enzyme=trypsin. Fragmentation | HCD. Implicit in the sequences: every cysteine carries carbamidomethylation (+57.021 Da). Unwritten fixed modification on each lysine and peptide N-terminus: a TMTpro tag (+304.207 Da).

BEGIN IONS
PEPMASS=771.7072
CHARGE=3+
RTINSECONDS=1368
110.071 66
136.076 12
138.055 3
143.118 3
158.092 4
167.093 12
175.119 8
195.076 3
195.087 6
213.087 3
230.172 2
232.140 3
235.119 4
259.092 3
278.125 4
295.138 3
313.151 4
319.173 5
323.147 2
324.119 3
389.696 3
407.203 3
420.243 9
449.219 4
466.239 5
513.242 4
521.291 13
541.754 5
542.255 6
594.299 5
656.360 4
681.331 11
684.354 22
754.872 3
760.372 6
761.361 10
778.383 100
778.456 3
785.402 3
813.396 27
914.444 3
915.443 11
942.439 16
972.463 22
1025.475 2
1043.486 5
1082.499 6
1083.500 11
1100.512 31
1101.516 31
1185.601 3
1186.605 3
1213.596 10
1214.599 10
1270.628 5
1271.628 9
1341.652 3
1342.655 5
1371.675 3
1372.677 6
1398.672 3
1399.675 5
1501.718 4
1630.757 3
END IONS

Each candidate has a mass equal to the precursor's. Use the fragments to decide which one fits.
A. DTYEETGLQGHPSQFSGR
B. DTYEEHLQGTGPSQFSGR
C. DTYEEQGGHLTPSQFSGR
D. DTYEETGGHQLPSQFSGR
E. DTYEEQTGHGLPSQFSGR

DTYEETGLQGHPSQFSGR, option A. Count the b and y ions that match: 22 for A, 14 for B, 15 for C, 18 for D and 14 for E.

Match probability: 0.99
Annotation: immonium H (110.071), immonium Y (136.076), y1-NH3 (158.092), int. GH-CO (167.093), y1 (175.119), int. GH (195.087), y2 (232.140), int. HP (235.119), int. EE (259.092), int. PSQ-H2O (295.138), int. PSQ (313.151), y3 (319.173), int. QGH (323.147), y7²⁺ (389.696), b1 (420.243), y4-NH3 (449.219), y4 (466.239), b2 (521.291), y10-NH3²⁺ (542.255), y5 (594.299), a3 (656.360), y6 (681.331), b3 (684.354), y7-H2O (760.372), y7-NH3 (761.361), y7 (778.383), a4 (785.402), b4 (813.396), a5 (914.444), y8 (915.443), b5 (942.439), y9 (972.463), b6-H2O (1025.475), b6 (1043.486), b7-H2O (1082.499), y10-NH3 (1083.500), b7 (1100.512), b7+i (1101.516), a8 (1185.601), a8+i (1186.605), b8 (1213.596), b8+i (1214.599), y12 (1270.628), b9 (1341.652), b9+i (1342.655), y13 (1371.675), b10 (1398.672), b10+i (1399.675)